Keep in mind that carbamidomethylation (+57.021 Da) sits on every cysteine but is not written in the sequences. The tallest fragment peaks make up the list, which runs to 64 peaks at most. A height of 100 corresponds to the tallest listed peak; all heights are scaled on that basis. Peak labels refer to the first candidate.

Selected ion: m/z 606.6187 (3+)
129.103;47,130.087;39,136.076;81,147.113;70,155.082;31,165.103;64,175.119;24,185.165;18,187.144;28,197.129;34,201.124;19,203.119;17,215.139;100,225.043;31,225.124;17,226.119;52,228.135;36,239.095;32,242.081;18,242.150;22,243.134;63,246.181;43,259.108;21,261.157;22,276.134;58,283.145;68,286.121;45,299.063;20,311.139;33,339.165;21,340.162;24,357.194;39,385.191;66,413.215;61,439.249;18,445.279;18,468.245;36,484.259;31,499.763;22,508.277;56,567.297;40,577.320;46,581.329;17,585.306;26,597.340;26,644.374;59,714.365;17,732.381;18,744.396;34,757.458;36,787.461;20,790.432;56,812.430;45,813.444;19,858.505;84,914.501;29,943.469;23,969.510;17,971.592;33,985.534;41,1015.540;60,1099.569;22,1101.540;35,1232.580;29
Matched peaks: y1+ +K 147.11; y3+ +HE 413.22; y5+ +AL 597.34; y7+ +SQ 812.43; y8+ +M 943.47; y10+ +GT 1101.54; y11+ +M 1232.58; b2+ +FQ 276.13; y1-H2O+ 129.10; y1-NH3+ 130.09; b2-NH3+ 259.11; imm. Y 136.08
Assignment: FQYFMGTMSQALHEK [high, 99%]
Molecular formula: C82H120N20O23S2
Mass error: +3.6 ppm
Matched intensity: 23%
Cleavages seen: 8 of 14
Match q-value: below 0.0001

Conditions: The peptides result from digestion with trypsin. The spectra were recorded with HCD fragmentation.